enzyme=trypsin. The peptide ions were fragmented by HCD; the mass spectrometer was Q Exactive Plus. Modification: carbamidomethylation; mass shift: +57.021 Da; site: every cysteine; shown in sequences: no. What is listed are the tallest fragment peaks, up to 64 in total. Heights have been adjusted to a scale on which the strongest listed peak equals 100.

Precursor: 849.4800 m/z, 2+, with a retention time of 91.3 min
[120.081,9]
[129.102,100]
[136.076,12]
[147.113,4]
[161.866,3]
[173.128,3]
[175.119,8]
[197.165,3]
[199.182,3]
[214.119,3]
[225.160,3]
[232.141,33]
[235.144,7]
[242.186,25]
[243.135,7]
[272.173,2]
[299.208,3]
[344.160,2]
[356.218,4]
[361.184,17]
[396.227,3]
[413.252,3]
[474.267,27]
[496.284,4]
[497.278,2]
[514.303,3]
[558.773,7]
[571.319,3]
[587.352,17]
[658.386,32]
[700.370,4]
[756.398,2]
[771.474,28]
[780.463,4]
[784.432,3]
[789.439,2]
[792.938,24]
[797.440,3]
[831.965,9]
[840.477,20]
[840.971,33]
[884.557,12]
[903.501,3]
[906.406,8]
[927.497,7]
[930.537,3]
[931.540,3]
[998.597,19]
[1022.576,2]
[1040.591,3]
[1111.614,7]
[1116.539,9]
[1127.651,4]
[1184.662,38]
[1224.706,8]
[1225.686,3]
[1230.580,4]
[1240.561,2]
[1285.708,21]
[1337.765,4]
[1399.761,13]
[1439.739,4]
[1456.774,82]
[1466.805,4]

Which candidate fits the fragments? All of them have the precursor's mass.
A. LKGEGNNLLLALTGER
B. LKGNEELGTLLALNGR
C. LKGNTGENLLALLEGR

LKGNTGENLLALLEGR, option C. The number of matched b and y ions is 9 for A, 12 for B and 27 for C.

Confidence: firm
Peak identities:
175.119  y1+
225.160  b2-NH3+
232.141  y2+
242.186  b2+
243.135  LE internal
299.208  b3+
344.160  y3-NH3+
356.218  LLE internal
361.184  y3+
396.227  b4-NH3+
413.252  b4+
474.267  y4+
496.284  b5-H2O+
497.278  b5-NH3+
514.303  b5+
571.319  b6+
587.352  y5+
658.386  y6+
700.370  b7+
771.474  y7+
784.432  y15-NH3++
792.938  y15++
840.477  prec-H2O++
840.971  prec-NH3++
884.557  y8+
927.497  b9+
998.597  y9+
1022.576  b10-H2O+
1040.591  b10+
1111.614  b11+
1127.651  y10+
1184.662  y11+
1224.706  b12+
1285.708  y12+
1337.765  b13+
1399.761  y13+
1439.739  y14-NH3+
1456.774  y14+
1466.805  b14+